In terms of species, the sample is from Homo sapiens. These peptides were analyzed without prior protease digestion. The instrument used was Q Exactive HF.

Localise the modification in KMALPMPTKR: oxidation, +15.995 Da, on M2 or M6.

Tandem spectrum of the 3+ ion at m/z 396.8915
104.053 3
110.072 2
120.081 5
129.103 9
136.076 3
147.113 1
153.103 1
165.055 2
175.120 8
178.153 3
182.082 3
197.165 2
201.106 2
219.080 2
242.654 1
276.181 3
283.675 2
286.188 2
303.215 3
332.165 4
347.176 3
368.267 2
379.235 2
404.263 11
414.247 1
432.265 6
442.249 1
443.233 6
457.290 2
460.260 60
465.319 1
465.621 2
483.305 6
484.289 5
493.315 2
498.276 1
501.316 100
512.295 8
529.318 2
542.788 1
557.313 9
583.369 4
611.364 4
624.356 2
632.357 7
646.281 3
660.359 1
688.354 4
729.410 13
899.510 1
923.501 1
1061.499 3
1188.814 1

The site of modification is M2; the peptide is KM[Oxidation]ALPMPTKR. What is seen for b(4)+ at 460.260, b(5)+ at 557.313 and y(6)+ at 729.410 fits M2 and does not fit M6.

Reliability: secure
Ions assigned: y(1)+ 175.12 | y(2)+ 303.22 | y(3)+ 404.26 | y(4)+ 501.32 | y(5)+ 632.36 | y(6)+ 729.41 | b(3)+ 347.18 | b(4)+ 460.26 | b(5)+ 557.31 | b(6)+ 688.35 | y(2)-NH3+ 286.19 | y(4)-H2O+ 483.31 | y(4)-NH3+ 484.29 | b(4)-H2O+ 442.25 | b(4)-NH3+ 443.23 | b(5)-CH4SO+ 493.32 | b(6)-CH4SO+ 624.36 | a(4)+ 432.27 | a(5)+ 529.32 | a(6)+ 660.36 | internal-M[Oxidation]A 219.08 | internal-M[Oxidation]AL 332.17 | imm(M) 104.05